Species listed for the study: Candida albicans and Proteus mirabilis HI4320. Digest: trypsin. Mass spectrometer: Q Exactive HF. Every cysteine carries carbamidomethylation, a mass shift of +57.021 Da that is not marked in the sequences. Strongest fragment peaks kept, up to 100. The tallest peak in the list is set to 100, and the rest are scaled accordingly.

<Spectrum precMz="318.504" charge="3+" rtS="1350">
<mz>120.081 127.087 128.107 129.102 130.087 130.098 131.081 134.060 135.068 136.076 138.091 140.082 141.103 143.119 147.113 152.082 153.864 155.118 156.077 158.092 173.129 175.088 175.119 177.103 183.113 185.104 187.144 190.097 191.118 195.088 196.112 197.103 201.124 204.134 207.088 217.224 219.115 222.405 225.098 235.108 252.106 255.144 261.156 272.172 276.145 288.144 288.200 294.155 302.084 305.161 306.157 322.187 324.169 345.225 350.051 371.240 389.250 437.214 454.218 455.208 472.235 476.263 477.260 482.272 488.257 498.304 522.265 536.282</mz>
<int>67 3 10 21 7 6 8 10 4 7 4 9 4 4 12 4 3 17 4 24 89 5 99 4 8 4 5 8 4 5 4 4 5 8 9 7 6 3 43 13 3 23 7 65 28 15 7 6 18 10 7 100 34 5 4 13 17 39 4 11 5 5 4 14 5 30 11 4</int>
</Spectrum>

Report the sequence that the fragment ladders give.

A precursor at m/z 318.504 with charge 3+ means a neutral mass of 952.490 Da.

y ladder, read from the C-terminal end, beginning with water plus a proton (19.018):
y1 175.119: +156.101 = R
y2 272.172: +97.053 = P
y3 371.240: +99.068 = V
Spacing between the final y ion and MH+: 582.26 = a gap, left open

The b ladder begins at 1.007 (a proton) and is read from the N-terminus:
b2 225.098: +224.091 = perhaps H + S (order unknown)
b3 324.169: +99.071 = V
b4 455.208: +131.039 = M

The complement of y 371.240 lies 128.06 from b 455.208: Q

From these steps alone: (224.091 Da)VMQVPR.

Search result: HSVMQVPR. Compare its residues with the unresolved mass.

224.091 = HS (calculated 224.091)
Total: 952.491 Da calculated, 952.490 Da from the precursor.

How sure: 0.99
Assignments:
* 158.092 = y1-NH3
* 175.119 = y1
* 197.103 = a2
* 207.088 = b2-H2O
* 225.098 = b2
* 255.144 = y2-NH3
* 272.172 = y2
* 306.157 = b3-H2O
* 324.169 = b3
* 371.240 = y3
* 455.208 = b4
* 482.272 = y4-NH3